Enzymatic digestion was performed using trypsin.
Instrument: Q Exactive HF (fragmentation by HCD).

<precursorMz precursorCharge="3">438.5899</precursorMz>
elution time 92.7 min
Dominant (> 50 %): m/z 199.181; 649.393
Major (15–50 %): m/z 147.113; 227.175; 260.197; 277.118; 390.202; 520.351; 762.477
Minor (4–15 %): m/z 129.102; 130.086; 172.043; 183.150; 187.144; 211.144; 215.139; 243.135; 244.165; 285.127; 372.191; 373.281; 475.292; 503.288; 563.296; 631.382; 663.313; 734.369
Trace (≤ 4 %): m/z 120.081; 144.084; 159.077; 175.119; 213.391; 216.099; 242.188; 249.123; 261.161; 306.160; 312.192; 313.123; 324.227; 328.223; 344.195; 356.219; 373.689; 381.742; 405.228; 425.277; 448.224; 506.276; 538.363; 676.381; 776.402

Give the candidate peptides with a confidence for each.
TIIPLISQCTPK (firm, 99%)

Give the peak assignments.
147.113 = y1 | 520.351 = b5-H2O | 129.102 = y1-H2O | 663.313 = y6 | 215.139 = b2 | 244.165 = y2 | 187.144 = a2 | 130.086 = y1-NH3 | 425.277 = b4 | 328.223 = b3 | 216.099 = y4-NH3++ | 448.224 = y4 | 776.402 = y7 | 538.363 = b5

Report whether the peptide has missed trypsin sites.
The peptide contains none.

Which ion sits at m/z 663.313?
Ion y6 is the peak at m/z 663.313: the last 6 residues (SQCTPK), charge 1+.

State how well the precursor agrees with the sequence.
Taking 438.5881 as the calculated m/z, the error equals +4.1 ppm.

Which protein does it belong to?
Malate dehydrogenase, mitochondrial (Mdh2, P08249), residues 204 to 215.